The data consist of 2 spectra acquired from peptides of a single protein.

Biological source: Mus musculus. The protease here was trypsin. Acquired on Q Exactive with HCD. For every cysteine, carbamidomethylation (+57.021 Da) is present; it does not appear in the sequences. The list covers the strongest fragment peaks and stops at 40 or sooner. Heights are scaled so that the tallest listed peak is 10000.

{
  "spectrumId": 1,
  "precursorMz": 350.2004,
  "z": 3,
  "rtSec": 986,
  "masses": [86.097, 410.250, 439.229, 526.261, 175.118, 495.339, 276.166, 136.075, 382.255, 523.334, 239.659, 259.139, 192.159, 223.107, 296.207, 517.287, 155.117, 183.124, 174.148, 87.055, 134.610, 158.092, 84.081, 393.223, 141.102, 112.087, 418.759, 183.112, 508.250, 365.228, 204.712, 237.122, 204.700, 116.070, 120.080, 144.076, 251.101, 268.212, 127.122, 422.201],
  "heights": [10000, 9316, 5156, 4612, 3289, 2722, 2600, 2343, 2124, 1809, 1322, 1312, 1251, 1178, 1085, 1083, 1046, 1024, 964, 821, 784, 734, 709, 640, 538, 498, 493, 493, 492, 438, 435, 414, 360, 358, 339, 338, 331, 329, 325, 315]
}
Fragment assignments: 86.097 [immonium L/I]; 410.250 [b3]; 439.229 [y3]; 526.261 [y4]; 175.118 [y1]; 495.339 [a4]; 276.166 [y2]; 136.075 [immonium Y]; 382.255 [a3]; 523.334 [b4]; 259.139 [y2-17]; 223.107 [internal SY-28]; 296.207 [b2]; 183.124 [b1]; 87.055 [immonium N]; 158.092 [y1-17]; 393.223 [b3-17]; 112.087 [immonium R-17]; 508.250 [y4-18]; 251.101 [internal SY]; 268.212 [a2]; 422.201 [y3-17]
Rank 1: (+26.02)-RLNISYTR
Posterior probability: 90%

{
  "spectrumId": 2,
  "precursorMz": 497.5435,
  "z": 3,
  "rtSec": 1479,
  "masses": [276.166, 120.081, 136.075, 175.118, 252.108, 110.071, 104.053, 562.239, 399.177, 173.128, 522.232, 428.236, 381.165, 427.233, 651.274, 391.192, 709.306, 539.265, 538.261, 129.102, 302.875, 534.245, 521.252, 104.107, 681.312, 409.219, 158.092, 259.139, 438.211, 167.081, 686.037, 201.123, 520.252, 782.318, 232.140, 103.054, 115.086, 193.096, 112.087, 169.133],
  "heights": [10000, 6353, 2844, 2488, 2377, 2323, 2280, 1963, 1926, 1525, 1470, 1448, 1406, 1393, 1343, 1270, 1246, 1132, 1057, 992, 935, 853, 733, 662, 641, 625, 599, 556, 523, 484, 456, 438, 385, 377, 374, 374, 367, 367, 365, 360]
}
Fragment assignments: 276.166 [y2]; 120.081 [immonium F]; 136.075 [immonium Y]; 175.118 [y1]; 252.108 [b2]; 110.071 [immonium H]; 104.053 [immonium M]; 562.239 [b4]; 399.177 [b3]; 522.232 [y4]; 381.165 [b3-18]; 651.274 [y5]; 391.192 [y3]; 709.306 [b5]; 534.245 [a4]; 681.312 [a5]; 158.092 [y1-17]; 259.139 [y2-17]; 782.318 [y6]; 112.087 [immonium R-17]
Rank 1: HNFYFMEMN(+0.98)TR
Posterior probability: 99%

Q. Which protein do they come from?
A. Methylcrotonoyl-CoA carboxylase subunit alpha, mitochondrial (Mccc1, Q99MR8).

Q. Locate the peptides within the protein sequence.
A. HNFYFMEMNTR (325-335), RLNISYTR (540-547).

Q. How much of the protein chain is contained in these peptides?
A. Residues covered: 19; residues in the protein: 717; coverage: 3%.